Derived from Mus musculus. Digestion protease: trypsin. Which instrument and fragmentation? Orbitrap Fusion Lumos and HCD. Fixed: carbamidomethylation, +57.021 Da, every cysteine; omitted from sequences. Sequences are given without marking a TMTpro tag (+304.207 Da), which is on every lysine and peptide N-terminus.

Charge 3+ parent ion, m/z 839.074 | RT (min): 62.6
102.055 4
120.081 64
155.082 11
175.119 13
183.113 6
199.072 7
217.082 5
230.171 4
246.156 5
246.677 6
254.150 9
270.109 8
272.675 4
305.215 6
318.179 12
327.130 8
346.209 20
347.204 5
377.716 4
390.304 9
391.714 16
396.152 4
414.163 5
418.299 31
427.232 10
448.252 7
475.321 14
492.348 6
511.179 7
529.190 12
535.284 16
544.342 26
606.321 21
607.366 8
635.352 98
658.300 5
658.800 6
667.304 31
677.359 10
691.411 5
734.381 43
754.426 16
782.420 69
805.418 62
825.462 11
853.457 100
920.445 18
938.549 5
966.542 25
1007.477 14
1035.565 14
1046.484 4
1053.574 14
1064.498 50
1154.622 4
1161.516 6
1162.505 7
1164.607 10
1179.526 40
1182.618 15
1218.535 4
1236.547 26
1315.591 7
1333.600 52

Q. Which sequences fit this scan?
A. IGCFALSEPGN(deam)GSDAGAASTTAR
Estimated probability: 0.99

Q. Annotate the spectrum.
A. 102.06 (imm(E)), 120.08 (imm(F)), 155.08 (internal PG), 175.12 (y1), 199.07 (internal SE-H2O), 217.08 (internal SE), 246.16 (y2), 270.11 (internal PGN(deam)), 305.22 (cleaved tag), 327.13 (internal PGN(deam)G), 347.20 (y3), 390.30 (a1), 414.16 (internal PGN(deam)GS), 418.30 (b1), 448.25 (y4), 475.32 (b2), 529.19 (internal PGN(deam)GSD), 535.28 (y5), 606.32 (y6), 635.35 (b3), 658.30 (y15-H2O²⁺), 658.80 (y15-H2O²⁺ iso1), 667.30 (y15²⁺), 677.36 (y7), 734.38 (y8), 754.43 (a4), 782.42 (b4), 805.42 (y9), 825.46 (a5), 853.46 (b5), 920.45 (y10), 938.55 (a6), 966.54 (b6), 1007.48 (y11), 1035.57 (b7-H2O), 1046.48 (y12-H2O), 1053.57 (b7), 1064.50 (y12), 1154.62 (a8), 1161.52 (y13-H2O), 1162.51 (y13-NH3), 1164.61 (b8-H2O), 1179.53 (y13), 1182.62 (b8), 1218.54 (y14-H2O), 1236.55 (y14), 1315.59 (y15-H2O), 1333.60 (y15)